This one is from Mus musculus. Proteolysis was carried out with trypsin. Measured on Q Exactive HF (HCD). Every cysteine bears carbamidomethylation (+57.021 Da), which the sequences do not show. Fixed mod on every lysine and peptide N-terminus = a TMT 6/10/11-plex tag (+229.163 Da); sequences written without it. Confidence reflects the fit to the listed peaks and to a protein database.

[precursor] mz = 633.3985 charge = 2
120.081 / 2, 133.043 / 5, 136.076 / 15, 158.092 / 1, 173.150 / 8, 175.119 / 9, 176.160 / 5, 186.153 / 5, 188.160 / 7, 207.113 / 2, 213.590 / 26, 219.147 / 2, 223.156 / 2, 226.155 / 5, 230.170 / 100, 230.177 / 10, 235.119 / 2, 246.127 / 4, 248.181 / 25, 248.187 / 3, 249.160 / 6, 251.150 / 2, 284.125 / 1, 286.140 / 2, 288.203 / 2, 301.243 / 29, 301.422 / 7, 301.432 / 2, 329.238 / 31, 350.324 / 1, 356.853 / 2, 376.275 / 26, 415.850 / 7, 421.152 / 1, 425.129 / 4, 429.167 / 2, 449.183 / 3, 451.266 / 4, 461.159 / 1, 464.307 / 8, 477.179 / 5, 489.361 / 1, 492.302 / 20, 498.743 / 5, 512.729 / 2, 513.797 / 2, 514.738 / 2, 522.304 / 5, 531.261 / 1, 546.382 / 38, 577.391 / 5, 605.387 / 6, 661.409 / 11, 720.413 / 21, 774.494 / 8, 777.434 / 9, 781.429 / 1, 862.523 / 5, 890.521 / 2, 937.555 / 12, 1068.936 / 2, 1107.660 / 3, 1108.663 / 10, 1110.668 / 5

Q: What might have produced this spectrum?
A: VYLDGLK - 0.99

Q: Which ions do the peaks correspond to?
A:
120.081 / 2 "?", 133.043 / 5 "?", 136.076 / 15 "imm. Y", 158.092 / 1 "?", 173.150 / 8 "?", 175.119 / 9 "?", 176.160 / 5 "?", 186.153 / 5 "?", 188.160 / 7 "?", 207.113 / 2 "?", 213.590 / 26 "?", 219.147 / 2 "?", 223.156 / 2 "?", 226.155 / 5 "?", 230.170 / 100 "whole tag", 230.177 / 10 "?", 235.119 / 2 "?", 246.127 / 4 "?", 248.181 / 25 "?", 248.187 / 3 "?", 249.160 / 6 "?", 251.150 / 2 "?", 284.125 / 1 "?", 286.140 / 2 "int(LDG)", 288.203 / 2 "?", 301.243 / 29 "a1", 301.422 / 7 "?", 301.432 / 2 "?", 329.238 / 31 "b1", 350.324 / 1 "?", 356.853 / 2 "?", 376.275 / 26 "y1", 415.850 / 7 "?", 421.152 / 1 "?", 425.129 / 4 "?", 429.167 / 2 "?", 449.183 / 3 "?", 451.266 / 4 "?", 461.159 / 1 "?", 464.307 / 8 "a2", 477.179 / 5 "?", 489.361 / 1 "y2", 492.302 / 20 "b2", 498.743 / 5 "?", 512.729 / 2 "?", 513.797 / 2 "?", 514.738 / 2 "?", 522.304 / 5 "?", 531.261 / 1 "?", 546.382 / 38 "y3", 577.391 / 5 "a3", 605.387 / 6 "b3", 661.409 / 11 "y4", 720.413 / 21 "b4", 774.494 / 8 "y5", 777.434 / 9 "b5", 781.429 / 1 "?", 862.523 / 5 "a6", 890.521 / 2 "b6", 937.555 / 12 "y6", 1068.936 / 2 "?", 1107.660 / 3 "?", 1108.663 / 10 "?", 1110.668 / 5 "?"

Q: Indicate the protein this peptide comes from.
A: UV radiation resistance-associated protein (Uvrag, Q8K245), residues 133 to 139 (other genes whose proteins hold it: 1).